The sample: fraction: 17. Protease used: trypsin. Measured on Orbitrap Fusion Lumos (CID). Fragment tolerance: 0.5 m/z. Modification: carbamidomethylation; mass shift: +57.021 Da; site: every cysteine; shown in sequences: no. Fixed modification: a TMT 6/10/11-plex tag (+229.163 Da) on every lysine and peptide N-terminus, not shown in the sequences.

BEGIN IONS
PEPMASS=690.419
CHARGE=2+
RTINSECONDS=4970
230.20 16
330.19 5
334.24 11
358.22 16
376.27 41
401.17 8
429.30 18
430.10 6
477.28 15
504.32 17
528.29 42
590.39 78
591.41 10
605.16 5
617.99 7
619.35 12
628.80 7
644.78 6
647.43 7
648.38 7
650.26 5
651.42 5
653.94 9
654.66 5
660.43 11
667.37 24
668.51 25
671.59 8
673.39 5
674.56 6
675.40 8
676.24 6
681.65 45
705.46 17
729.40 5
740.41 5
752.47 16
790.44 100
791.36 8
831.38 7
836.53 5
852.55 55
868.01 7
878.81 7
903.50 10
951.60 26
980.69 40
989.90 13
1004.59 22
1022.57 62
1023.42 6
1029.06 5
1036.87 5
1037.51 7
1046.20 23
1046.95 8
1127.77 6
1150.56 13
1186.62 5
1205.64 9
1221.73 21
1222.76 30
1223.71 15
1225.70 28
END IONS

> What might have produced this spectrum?
QAVFDLTK (prob. 99%)

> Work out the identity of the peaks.
| m/z | ion |
|---|---|
| 376.27 | y1 |
| 477.28 | y2 |
| 590.39 | y3 |
| 705.46 | y4 |
| 852.55 | y5 |
| 951.60 | y6 |
| 1022.57 | y7 |
| 358.22 | b1 |
| 429.30 | b2 |
| 528.29 | b3 |
| 675.40 | b4 |
| 790.44 | b5 |
| 903.50 | b6 |
| 1004.59 | b7 |
| 330.19 | a1 |
| 401.17 | a2 |
| 647.43 | a4 |
| 681.65 | prec-H2O²⁺ |
| 591.41 | y3 isotope |
| 791.36 | b5 isotope |
| 1023.42 | y7 isotope |

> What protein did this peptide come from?
Centrosome-associated protein 350 (CEP350, Q5VT06), residues 2973 to 2980.